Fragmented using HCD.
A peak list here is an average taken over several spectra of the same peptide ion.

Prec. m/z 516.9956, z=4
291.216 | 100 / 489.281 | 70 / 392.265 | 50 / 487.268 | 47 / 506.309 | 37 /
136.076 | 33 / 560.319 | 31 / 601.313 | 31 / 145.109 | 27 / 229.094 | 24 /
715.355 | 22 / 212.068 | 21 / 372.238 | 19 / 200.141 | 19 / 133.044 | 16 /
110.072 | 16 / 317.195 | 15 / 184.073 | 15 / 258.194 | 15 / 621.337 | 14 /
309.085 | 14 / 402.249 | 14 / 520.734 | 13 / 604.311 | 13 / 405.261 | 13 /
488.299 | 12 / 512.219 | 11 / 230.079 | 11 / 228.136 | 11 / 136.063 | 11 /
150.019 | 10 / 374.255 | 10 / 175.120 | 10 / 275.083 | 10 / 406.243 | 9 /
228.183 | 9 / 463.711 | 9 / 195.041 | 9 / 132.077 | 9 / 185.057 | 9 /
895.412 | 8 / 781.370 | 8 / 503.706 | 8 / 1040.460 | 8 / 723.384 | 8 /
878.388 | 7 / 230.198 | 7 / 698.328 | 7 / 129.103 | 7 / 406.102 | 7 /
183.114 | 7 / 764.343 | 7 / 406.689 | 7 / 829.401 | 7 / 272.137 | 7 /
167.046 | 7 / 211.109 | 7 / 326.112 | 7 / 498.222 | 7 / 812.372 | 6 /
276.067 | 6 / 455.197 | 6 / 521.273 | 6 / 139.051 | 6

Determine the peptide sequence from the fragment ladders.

The precursor ion (m/z 516.9956, charge 4+) has a neutral mass of 2063.953 Da.

y ions read from the C-terminal end; the starting point is water plus a proton (19.018):
y1 291.216: +272.198 = K(+144.10)
y2 392.265: +101.049 = T
y3 506.309: +114.044 = N
y4 621.337: +115.028 = D
y ion 781.370: +160.033 = maybe C + G; order not shown
y ion 895.412: +114.042 = N
The last y ion falls 1169.55 short of MH+, which corresponds to a gap (residues unknown)

The b-ion series, read from the N-terminus, with a start of 1.007 (one proton):
b1 258.194: +257.187 = L/I with the terminal +144.10
b2 372.238: +114.044 = N
b3 487.268: +115.030 = D
b4 601.313: +114.045 = N
b5 715.355: +114.042 = N
b6 829.401: +114.046 = N

Between the cleavages of b 829.401 and y 895.412, by the precursor mass: 341.15 = a gap (residues unknown)

So far the sequence reads (+144.10)-LNDNNN<341.15>N<160.033>DNTK(+144.10), with masses in place of the unread parts. Mass does not tell L from I, so L stands for either.

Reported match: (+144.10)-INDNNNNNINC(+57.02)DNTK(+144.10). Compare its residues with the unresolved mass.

341.15 Da is NNI, whose residues add up to 341.170.
160.033 Da is C(+57.02), whose residues add up to 160.031.
The whole peptide comes to 2063.953 Da, against 2063.953 measured.

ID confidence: 0.99
Peaks accounted for: y_1 = 291.216; y_3-17 = 489.281; y_2 = 392.265; b_3 = 487.268; y_3 = 506.309; b_4 = 601.313; intact tag = 145.109; internal NN = 229.094; b_5 = 715.355; b_2 = 372.238; internal NI-28 = 200.141; C(cam) immonium = 133.044; b_1 = 258.194; y_4 = 621.337; y_4-17 = 604.311; y_3-18 = 488.299; internal ND = 230.079; internal NI = 228.136; y_2-18 = 374.255; internal NC(+57.02) = 275.083; y_6 = 895.412; y_5 = 781.370; b_8-17 = 1040.460; y_6-17 = 878.388; a_1 = 230.198; b_5-17 = 698.328; y_5-17 = 764.343; b_6 = 829.401; b_6-17 = 812.372; internal C(+57.02)D = 276.067